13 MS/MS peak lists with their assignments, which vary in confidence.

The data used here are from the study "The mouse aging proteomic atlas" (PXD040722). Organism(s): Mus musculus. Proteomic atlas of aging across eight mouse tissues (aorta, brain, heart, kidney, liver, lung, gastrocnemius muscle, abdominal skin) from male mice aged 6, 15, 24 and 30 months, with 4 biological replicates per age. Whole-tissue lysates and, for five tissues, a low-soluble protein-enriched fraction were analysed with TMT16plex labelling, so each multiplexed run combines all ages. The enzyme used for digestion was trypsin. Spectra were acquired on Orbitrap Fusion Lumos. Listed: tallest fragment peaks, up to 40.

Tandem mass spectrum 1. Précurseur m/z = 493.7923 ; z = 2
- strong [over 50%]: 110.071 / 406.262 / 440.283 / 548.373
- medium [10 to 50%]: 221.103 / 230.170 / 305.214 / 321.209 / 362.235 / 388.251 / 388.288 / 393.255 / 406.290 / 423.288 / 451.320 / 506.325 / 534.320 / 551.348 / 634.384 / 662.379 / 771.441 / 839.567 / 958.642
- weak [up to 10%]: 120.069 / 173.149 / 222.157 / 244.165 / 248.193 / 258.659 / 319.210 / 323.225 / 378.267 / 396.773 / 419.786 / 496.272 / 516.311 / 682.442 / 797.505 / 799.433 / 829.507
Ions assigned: no assignments
Assignment: no peptide assigned
Measured neutral mass: 985.570 Da

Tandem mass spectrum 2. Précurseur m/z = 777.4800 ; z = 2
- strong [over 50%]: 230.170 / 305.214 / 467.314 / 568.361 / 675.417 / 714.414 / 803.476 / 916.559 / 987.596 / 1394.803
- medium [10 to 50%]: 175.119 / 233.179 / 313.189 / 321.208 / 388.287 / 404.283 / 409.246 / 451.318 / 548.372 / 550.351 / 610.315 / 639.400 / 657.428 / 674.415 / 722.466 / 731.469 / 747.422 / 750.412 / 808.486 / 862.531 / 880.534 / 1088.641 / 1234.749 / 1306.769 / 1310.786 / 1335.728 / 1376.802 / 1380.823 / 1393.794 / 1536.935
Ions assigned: no assignments
Assignment: no confident match
Measured neutral mass: 1552.945 Da

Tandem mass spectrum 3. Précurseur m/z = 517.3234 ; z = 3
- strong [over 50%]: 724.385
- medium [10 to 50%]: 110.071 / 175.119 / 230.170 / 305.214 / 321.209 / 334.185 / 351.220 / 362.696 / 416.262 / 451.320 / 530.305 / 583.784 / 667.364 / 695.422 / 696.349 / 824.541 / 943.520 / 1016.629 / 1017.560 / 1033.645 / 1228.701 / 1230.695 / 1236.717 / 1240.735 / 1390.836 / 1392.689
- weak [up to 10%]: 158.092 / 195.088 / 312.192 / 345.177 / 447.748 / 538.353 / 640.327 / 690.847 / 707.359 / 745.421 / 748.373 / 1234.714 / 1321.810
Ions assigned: no assignments
Assignment: unassigned
Measured neutral mass: 1548.948 Da

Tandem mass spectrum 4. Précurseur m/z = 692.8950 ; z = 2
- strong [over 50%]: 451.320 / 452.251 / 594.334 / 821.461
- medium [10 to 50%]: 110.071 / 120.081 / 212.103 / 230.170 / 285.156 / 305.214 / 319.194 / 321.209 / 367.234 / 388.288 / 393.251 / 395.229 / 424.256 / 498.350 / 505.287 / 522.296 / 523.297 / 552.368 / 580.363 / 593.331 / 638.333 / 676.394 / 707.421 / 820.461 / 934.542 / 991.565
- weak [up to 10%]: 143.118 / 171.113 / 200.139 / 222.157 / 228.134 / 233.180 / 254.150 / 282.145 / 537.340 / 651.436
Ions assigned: no assignments
Assignment: not identified
Measured neutral mass: 1383.775 Da

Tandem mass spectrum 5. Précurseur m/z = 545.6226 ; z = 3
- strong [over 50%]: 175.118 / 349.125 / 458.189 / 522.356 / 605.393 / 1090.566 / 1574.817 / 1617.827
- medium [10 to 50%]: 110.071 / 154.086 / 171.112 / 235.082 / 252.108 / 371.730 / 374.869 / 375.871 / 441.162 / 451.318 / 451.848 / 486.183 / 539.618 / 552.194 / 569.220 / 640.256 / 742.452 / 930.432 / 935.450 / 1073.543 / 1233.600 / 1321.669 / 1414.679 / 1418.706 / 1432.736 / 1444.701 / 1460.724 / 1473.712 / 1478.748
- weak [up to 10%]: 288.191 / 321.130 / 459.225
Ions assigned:
ion	m/z
y1	175.118
y7(2+)	459.225
b7	1233.600
b9	1460.724
precursor-18(3+)	539.618
Assignment: (tmtpro)-ERQEQEEARR
Confidence: 30%
Measured neutral mass: 1633.846 Da

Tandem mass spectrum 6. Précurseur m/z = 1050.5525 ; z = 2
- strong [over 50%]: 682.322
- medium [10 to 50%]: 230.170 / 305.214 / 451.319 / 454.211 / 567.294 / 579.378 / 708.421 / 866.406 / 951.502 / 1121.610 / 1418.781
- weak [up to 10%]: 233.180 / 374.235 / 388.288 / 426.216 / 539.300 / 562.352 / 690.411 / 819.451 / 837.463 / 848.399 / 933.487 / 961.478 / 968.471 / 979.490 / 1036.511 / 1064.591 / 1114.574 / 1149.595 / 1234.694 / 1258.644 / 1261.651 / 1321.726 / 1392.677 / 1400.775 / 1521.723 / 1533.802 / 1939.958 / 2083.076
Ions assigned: no assignments
Assignment: not identified
Measured neutral mass: 2099.090 Da

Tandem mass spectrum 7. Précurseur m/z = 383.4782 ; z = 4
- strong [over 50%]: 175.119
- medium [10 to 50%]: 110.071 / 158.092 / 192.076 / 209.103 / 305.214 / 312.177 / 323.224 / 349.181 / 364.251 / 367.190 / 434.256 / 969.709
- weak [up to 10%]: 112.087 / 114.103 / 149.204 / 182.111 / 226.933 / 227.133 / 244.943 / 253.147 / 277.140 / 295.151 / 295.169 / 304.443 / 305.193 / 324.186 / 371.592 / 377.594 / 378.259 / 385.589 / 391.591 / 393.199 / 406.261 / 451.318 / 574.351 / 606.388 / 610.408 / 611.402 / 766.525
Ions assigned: no assignments
Assignment: no peptide assigned
Measured neutral mass: 1529.884 Da

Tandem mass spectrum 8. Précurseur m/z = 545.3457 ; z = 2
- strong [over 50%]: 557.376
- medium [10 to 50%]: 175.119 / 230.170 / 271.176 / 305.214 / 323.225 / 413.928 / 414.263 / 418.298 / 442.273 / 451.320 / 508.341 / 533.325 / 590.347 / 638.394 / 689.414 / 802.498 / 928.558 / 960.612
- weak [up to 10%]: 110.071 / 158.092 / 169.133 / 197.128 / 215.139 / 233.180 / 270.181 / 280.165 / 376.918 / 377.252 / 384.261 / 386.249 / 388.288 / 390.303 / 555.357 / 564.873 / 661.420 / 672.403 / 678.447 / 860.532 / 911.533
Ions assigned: no assignments
Assignment: no confident match
Measured neutral mass: 1088.677 Da

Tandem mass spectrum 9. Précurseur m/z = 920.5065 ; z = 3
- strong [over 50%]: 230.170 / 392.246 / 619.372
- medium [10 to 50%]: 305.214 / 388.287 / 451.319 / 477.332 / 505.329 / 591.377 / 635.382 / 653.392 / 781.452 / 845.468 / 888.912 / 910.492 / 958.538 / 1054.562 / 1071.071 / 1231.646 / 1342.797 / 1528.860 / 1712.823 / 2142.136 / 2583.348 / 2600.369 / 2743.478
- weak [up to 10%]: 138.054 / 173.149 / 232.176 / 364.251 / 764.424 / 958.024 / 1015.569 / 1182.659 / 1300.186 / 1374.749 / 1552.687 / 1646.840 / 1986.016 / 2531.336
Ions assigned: no assignments
Assignment: unidentified
Measured neutral mass: 2758.498 Da

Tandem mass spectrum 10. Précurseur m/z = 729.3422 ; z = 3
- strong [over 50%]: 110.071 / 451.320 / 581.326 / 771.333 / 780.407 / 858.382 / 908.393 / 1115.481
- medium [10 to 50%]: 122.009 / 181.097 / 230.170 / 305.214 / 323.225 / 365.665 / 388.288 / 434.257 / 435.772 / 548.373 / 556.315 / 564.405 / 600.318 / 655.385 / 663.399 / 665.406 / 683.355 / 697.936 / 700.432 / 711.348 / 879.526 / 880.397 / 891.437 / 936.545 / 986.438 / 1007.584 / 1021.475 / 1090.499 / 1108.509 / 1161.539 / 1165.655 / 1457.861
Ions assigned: no assignments
Assignment: no reliable match
Measured neutral mass: 2185.005 Da

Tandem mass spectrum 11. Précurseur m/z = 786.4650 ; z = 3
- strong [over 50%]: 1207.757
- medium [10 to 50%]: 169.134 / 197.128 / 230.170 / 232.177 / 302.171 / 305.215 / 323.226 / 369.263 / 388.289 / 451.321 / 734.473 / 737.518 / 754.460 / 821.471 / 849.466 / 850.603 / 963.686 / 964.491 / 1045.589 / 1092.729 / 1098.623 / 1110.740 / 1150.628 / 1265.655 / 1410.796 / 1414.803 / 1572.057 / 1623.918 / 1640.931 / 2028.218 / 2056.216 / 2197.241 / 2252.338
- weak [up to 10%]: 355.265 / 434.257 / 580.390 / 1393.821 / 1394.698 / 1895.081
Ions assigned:
ion	m/z
y1	451.321
y8	1150.628
y10	1394.698
b1	737.518
b1(2+)	369.263
b2	850.603
b3	963.686
b5	1207.757
tag ion	305.215
Assignment: (tmtpro)-K(tmtpro)LLDELSDPEASK(tmtpro)
Confidence: 30%
Measured neutral mass: 2356.373 Da

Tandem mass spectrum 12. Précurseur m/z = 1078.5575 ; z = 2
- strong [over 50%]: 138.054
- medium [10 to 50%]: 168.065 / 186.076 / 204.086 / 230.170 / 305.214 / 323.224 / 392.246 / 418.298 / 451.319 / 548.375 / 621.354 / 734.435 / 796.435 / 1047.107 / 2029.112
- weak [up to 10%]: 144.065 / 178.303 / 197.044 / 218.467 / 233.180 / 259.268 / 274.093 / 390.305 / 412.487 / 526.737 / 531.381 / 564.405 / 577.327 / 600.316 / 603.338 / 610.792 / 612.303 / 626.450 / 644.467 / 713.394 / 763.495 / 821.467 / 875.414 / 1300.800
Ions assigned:
ion	m/z
y1	451.319
y2	600.316
y3	713.394
b1	392.246
b3	621.354
b4	734.435
b5	821.467
y4-64	796.435
b3-18	603.338
tag ion	305.214
Assignment: [+304.2071]-SQTLSQM[+15.9949]TVM[+15.9949]LC[+45.9877]K[+304.2071]
Confidence: 90%
Measured neutral mass: 2155.100 Da

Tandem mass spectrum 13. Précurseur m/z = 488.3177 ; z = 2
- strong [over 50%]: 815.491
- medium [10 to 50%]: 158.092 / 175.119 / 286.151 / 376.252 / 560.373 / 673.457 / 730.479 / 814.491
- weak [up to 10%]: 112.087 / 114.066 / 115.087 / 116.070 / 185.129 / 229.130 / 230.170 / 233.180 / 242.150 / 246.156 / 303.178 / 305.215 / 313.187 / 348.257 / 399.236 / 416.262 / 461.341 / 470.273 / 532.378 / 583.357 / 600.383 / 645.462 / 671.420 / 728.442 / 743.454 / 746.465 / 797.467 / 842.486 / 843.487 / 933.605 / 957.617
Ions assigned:
ion	m/z
y1	175.119
y2	246.156
y3	303.178
y4	416.262
y6	600.383
b1	376.252
b3	560.373
b4	673.457
b5	730.479
y1-17	158.092
y2-17	229.130
y3-17	286.151
y4-17	399.236
y5-17	470.273
y6-17	583.357
a1	348.257
a2	461.341
a3	532.378
a4	645.462
int. LA	185.129
int. ALG	242.150
int. ALGA	313.187
imm. R-17	112.087
tag ion	305.215
Assignment: (tmtpro)-ALALGAR
Confidence: 80%
Measured neutral mass: 974.621 Da